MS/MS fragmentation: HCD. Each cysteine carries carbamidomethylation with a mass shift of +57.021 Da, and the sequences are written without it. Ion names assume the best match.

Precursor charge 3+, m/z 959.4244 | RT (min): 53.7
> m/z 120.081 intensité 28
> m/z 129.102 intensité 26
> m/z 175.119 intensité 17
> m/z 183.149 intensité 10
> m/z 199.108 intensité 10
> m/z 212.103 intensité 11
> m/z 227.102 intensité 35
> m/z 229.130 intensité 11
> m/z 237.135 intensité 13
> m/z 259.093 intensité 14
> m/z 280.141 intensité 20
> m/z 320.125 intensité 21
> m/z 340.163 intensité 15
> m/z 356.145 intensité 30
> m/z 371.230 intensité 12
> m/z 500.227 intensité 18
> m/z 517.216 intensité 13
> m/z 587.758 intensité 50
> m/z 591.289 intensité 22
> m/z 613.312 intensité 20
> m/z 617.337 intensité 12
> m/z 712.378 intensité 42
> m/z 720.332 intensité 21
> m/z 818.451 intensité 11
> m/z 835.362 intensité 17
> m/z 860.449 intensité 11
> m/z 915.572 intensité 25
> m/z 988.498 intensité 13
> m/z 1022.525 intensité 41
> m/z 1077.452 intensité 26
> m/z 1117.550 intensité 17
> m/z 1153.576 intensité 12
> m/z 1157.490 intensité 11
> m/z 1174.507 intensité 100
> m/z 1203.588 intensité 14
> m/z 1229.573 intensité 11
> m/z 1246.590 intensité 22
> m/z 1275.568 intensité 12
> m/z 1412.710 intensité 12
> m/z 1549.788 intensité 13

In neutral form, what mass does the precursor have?
Using (m/z − 1.00728) × 3, the mass is 2875.251 Da.

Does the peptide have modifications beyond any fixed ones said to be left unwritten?
Yes. On the peptide: carbamylation on the N-terminus.

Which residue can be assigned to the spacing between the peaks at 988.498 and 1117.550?
It works out to 129.052, which fits glutamate (E) (residue mass 129.043).

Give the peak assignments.
175.119 y(1), 591.289 y(5), 720.332 y(6), 835.362 y(7), 1077.452 y(10), 1174.507 y(11), 587.758 y(11)^2, 1275.568 y(12), 280.141 b(2), 500.227 b(4), 613.312 b(5), 712.378 b(6), 988.498 b(8), 1117.550 b(9), 1246.590 b(10), 1157.490 y(11)-17, 199.108 internal-TP, 212.103 internal-PGG, 227.102 internal-EP, 259.093 internal-EE, 340.163 internal-PGGQ, 356.145 internal-EEP, 120.081 imm(F)

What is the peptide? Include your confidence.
{"(carb)-VHYGLVFEEEPEETPGGQDESSNQR": "confident, 99%"}

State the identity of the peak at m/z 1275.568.
That peak, m/z 1275.568, is y(12): the last 12 residues (TPGGQDESSNQR), charge 1+.